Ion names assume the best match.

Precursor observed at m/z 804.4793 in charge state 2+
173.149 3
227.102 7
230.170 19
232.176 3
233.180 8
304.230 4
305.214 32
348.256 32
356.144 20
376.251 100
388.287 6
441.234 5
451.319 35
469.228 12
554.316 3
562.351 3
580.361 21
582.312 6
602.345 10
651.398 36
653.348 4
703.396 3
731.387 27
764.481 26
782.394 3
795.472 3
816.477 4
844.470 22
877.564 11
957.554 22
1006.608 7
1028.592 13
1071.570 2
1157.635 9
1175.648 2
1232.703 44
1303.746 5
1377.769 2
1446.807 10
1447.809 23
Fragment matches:
  451.319 y1
  580.361 y2
  651.398 y3
  764.481 y4
  877.564 y5
  1006.608 y6
  1232.703 y8
  376.251 b1
  602.345 b3
  731.387 b4
  844.470 b5
  957.554 b6
  1028.592 b7
  1157.635 b8
  562.351 y2-H2O
  348.256 a1
  703.396 a4
  816.477 a5
  795.472 prec-H2O++
  227.102 internal PE
  356.144 internal PEE
  469.228 internal PEEI
  582.312 internal PEEIL
  653.348 internal PEEILA
  305.214 intact tag
Assignment: (+304.21)-APEEILAEK(+304.21) [0.99]
Precursor error: +0.8 ppm
Explained intensity: 84%
Cleavages seen: 7 of 8
Order not shown by the fragments: P2-E3

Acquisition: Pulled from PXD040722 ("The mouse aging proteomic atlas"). Organism(s): Mus musculus. Proteomic atlas of aging across eight mouse tissues (aorta, brain, heart, kidney, liver, lung, gastrocnemius muscle, abdominal skin) from male mice aged 6, 15, 24 and 30 months, with 4 biological replicates per age. Whole-tissue lysates and, for five tissues, a low-soluble protein-enriched fraction were analysed with TMT16plex labelling, so each multiplexed run combines all ages. Conditions of this sample: strain: C57BL/6J; genotype: wild type; mixed in run: ages 6, 15, 24 and 30 months. Proteolytic enzyme: trypsin. These spectra were measured on Orbitrap Fusion Lumos.